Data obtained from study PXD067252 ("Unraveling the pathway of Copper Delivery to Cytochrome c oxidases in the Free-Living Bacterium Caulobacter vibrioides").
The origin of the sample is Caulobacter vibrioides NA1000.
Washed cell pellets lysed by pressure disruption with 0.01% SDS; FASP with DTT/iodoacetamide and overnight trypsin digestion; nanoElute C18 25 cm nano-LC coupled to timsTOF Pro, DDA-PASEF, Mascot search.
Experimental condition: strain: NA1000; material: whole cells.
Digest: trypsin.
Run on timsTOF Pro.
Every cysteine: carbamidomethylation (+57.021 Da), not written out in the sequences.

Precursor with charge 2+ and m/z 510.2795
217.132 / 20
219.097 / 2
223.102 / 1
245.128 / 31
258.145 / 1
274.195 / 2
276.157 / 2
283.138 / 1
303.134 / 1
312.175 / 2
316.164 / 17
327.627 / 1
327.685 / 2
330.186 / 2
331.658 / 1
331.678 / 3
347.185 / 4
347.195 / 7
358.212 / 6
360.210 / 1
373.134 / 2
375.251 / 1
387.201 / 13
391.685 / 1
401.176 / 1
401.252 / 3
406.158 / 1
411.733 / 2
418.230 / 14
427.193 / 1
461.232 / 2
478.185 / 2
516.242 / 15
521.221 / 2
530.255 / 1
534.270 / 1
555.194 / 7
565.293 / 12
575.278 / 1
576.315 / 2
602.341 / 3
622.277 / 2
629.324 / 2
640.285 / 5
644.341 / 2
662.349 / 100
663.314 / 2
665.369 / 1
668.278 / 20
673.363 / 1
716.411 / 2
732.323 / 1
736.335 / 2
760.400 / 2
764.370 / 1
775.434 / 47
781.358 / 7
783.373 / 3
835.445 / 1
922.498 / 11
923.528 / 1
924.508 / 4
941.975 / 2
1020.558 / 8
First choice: PFIPFAAEK [near certain]
Monoisotopic mass: 1018.5488 Da
Explained intensity: 72%
Backbone bonds with an ion: 7 of 8
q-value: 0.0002
From protein: Methionine--tRNA ligase (metG, B8H5U4)
Position in protein: 504-512
Protein's organism: Caulobacter vibrioides
Peptide ends: one end was not made by the enzyme
Order taken from the database: E8-K9
Ion assignments:
217.132 / 20 = a2
219.097 / 2 = none
223.102 / 1 = none
245.128 / 31 = b2
258.145 / 1 = y2-H2O
274.195 / 2 = none
276.157 / 2 = y2
283.138 / 1 = none
303.134 / 1 = none
312.175 / 2 = none
316.164 / 17 = PFA internal
327.627 / 1 = none
327.685 / 2 = none
330.186 / 2 = none
331.658 / 1 = none
331.678 / 3 = y6++
347.185 / 4 = none
347.195 / 7 = y3
358.212 / 6 = b3
360.210 / 1 = none
373.134 / 2 = none
375.251 / 1 = none
387.201 / 13 = PFAA internal
391.685 / 1 = none
401.176 / 1 = none
401.252 / 3 = none
406.158 / 1 = none
411.733 / 2 = none
418.230 / 14 = y4
427.193 / 1 = none
461.232 / 2 = none
478.185 / 2 = none
516.242 / 15 = PFAAE internal
521.221 / 2 = none
530.255 / 1 = none
534.270 / 1 = none
555.194 / 7 = none
565.293 / 12 = y5
575.278 / 1 = none
576.315 / 2 = none
602.341 / 3 = b5
622.277 / 2 = none
629.324 / 2 = none
640.285 / 5 = none
644.341 / 2 = y6-H2O
662.349 / 100 = y6
663.314 / 2 = none
665.369 / 1 = none
668.278 / 20 = none
673.363 / 1 = b6
716.411 / 2 = none
732.323 / 1 = none
736.335 / 2 = none
760.400 / 2 = none
764.370 / 1 = none
775.434 / 47 = y7
781.358 / 7 = none
783.373 / 3 = none
835.445 / 1 = none
922.498 / 11 = y8
923.528 / 1 = none
924.508 / 4 = none
941.975 / 2 = none
1020.558 / 8 = none